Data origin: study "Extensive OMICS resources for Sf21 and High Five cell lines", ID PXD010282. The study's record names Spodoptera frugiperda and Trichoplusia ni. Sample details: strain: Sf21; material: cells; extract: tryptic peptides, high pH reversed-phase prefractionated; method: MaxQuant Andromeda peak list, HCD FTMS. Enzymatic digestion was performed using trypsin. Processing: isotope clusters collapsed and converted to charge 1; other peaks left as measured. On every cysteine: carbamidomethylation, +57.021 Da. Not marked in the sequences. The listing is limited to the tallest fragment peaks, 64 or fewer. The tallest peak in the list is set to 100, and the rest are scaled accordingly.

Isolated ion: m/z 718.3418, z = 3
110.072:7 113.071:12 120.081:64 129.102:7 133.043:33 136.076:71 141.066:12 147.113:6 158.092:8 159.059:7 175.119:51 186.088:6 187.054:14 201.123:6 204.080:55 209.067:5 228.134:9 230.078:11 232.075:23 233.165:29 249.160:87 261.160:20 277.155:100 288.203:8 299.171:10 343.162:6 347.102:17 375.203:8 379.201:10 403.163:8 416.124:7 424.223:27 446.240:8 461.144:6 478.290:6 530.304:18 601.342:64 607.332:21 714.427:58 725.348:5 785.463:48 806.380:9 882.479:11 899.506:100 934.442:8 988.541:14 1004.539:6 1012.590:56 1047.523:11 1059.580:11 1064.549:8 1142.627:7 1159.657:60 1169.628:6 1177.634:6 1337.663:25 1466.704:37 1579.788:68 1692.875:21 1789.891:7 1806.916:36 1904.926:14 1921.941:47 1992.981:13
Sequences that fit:
  CADNLLECILQTDEFRR (99%)
Molecular formula: C89H145N27O31S2; Intensity explained: 39%; Precursor neutral mass: 2152.004 Da; Peptide ends: one end was not made by the enzyme; Order not fixed by the main ion series: L10-D13, F15-R16
Peak annotations: immonium F (120.081), a1 (133.043), y1-NH3 (158.092), y1 (175.119), a2 (204.080), b2 (232.075), int DNL (343.162), b3 (347.102), int LEC (403.163), b4 (461.144), y3 (478.290), y4 (607.332), y11-NH3 2+ (725.348), y6-NH3 (806.380), y7-NH3 (934.442), y8-NH3 (1047.523), y8 (1064.549), y9 (1177.634), y10 (1337.663), y11 (1466.704), y12 (1579.788), y13 (1692.875), y14-NH3 (1789.891), y14 (1806.916), y15-NH3 (1904.926), y15 (1921.941), y16 (1992.981)